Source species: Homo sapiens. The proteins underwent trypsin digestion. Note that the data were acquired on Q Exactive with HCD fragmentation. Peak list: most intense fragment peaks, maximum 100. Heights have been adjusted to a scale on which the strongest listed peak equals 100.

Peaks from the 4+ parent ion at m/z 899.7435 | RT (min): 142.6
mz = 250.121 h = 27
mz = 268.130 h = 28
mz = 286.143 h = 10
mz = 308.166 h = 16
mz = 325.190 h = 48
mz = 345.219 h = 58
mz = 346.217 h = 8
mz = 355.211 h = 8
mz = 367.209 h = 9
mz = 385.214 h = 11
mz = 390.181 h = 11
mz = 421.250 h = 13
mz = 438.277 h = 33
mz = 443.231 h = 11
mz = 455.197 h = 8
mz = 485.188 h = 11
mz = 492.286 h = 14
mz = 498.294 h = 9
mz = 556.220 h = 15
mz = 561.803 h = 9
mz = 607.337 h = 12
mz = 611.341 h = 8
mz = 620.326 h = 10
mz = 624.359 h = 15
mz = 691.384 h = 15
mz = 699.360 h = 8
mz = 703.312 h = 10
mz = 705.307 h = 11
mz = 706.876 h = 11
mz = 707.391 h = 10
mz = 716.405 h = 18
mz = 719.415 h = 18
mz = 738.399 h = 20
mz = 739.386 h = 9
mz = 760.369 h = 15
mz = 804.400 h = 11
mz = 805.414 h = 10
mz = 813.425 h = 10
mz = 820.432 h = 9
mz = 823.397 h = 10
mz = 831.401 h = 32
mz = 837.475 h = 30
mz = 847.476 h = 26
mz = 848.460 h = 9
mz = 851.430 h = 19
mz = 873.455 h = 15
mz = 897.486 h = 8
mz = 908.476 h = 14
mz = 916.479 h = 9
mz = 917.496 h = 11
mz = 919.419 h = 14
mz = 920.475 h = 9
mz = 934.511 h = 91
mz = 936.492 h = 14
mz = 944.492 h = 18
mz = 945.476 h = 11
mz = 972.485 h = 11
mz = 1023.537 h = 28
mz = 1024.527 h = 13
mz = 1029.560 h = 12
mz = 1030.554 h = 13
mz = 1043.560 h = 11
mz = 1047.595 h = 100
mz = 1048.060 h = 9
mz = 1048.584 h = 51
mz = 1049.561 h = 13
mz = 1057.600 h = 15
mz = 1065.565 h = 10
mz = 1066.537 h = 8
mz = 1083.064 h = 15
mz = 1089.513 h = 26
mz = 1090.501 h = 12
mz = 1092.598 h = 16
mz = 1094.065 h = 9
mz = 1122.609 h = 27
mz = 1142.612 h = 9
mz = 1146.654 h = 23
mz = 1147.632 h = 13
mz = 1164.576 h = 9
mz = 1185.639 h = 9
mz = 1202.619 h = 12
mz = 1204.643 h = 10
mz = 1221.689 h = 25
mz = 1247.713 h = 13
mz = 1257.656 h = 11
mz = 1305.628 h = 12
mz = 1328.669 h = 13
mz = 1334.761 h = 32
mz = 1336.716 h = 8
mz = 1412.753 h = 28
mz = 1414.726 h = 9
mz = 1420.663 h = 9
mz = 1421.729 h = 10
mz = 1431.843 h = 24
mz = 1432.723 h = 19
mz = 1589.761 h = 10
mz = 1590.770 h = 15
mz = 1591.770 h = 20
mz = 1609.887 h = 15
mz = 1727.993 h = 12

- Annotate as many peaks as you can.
  286.143 int. VAD
308.166 b3-NH3
325.190 b3
345.219 y3
385.214 int. VADV
421.250 b4-NH3
438.277 b4
443.231 int. LSQN
492.286 y4
498.294 int. PSTVL
607.337 b5-NH3
624.359 b5
707.391 y13-H2O²⁺
716.405 y13²⁺
719.415 y6
738.399 b6
820.432 b7-NH3
837.475 b7
847.476 y7
917.496 y8-NH3
934.511 y8
936.492 y17-H2O²⁺
945.476 y17²⁺
1023.537 b9
1030.554 y9-NH3
1047.595 y9
1083.064 b19²⁺
1122.609 b10
1146.654 y10
1204.643 b11-NH3
1221.689 b11
1247.713 y11
1334.761 b12

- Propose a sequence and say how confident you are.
  NPILWNVADVVIKFPEEEAPSTVLSQNLFTPK [firm, 99%]